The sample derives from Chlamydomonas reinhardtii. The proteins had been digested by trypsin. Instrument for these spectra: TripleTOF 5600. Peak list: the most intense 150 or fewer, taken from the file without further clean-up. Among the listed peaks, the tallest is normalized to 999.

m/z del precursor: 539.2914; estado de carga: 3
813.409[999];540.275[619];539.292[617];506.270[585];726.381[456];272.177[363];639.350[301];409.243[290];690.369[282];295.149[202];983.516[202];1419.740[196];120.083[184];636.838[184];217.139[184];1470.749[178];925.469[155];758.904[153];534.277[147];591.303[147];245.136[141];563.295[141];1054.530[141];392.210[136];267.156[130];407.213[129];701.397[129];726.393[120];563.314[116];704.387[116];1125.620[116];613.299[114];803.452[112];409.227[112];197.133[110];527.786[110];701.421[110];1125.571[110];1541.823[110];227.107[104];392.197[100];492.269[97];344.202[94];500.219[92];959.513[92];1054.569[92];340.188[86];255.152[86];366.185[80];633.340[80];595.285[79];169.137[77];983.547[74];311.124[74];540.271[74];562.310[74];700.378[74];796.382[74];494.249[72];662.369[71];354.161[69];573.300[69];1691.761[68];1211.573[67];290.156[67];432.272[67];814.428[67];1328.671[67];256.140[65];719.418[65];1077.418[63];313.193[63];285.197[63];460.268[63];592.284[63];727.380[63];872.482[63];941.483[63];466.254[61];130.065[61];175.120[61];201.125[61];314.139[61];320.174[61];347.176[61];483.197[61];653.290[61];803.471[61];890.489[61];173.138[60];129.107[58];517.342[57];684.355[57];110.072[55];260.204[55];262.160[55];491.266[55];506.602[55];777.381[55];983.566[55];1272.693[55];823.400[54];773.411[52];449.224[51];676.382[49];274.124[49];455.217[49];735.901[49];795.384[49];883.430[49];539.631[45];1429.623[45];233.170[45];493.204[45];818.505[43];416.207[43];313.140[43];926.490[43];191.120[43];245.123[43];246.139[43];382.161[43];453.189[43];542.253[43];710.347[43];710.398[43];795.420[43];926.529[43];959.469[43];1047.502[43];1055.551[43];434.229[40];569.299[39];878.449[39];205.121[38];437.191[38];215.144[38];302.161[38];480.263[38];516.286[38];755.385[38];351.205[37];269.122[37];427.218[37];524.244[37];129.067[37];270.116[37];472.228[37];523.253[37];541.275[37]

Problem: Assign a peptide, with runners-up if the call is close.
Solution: VPFFAAGISSVMHPR (99%)

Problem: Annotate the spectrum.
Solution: 175.120 y1, 272.177 y2, 409.227 y3, 205.121 y3++, 639.350 y5, 320.174 y5++, 726.381 y6, 813.409 y7, 407.213 y7++, 926.490 y8, 983.516 y9, 492.269 y9++, 1054.530 y10, 527.786 y10++, 1125.571 y11, 563.295 y11++, 636.838 y12++, 1419.740 y13, 758.904 y14++, 506.270 y14+++, 197.133 b2, 344.202 b3, 491.266 b4, 562.310 b5, 633.340 b6, 690.369 b7, 803.452 b8, 890.489 b9, 255.152 y2-NH3, 392.210 y3-NH3, 523.253 y4-NH3, 796.382 y7-NH3, 872.482 b9-H2O, 959.513 b10-H2O, 169.137 a2, 662.369 a7, 539.292 parent+++, 129.067 internal AG, 201.125 internal IS, 295.149 internal FF, 313.193 internal AAGI, 347.176 internal FAAG, 366.185 internal FFA, 534.277 internal PFFAA, 591.303 internal PFFAAG, 110.072 imm(H), 120.083 imm(F), 506.602 y14+++ isotope, 539.631 parent+++ isotope, 727.380 y6 isotope